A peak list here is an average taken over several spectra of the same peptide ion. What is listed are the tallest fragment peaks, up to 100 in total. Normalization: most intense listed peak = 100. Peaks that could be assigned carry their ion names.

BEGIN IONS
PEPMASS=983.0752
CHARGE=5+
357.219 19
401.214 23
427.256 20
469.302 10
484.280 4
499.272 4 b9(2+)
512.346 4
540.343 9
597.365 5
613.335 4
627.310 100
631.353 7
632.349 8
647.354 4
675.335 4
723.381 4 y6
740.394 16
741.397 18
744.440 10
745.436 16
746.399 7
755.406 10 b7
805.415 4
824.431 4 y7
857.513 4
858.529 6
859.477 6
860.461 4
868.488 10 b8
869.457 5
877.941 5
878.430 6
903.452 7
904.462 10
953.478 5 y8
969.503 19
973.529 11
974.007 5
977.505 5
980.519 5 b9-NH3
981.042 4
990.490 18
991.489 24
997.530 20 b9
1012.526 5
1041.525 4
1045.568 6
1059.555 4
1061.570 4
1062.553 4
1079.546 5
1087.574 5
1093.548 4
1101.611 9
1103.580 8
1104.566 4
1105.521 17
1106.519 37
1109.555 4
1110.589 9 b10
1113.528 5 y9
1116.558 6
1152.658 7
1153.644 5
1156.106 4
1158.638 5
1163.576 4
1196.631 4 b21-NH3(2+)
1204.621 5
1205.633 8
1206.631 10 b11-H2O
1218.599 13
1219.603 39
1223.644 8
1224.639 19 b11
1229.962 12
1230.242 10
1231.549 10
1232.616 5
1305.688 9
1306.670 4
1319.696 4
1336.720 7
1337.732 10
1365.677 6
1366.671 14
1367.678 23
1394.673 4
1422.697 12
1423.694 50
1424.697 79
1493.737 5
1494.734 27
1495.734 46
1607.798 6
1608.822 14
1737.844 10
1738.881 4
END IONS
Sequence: RLGIEEGIELNPPLFDLFLKNDAMHDPMVNESYC(cam)ETFGWVSK (60%)

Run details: The specimen is from Escherichia coli. Dissociation method: HCD.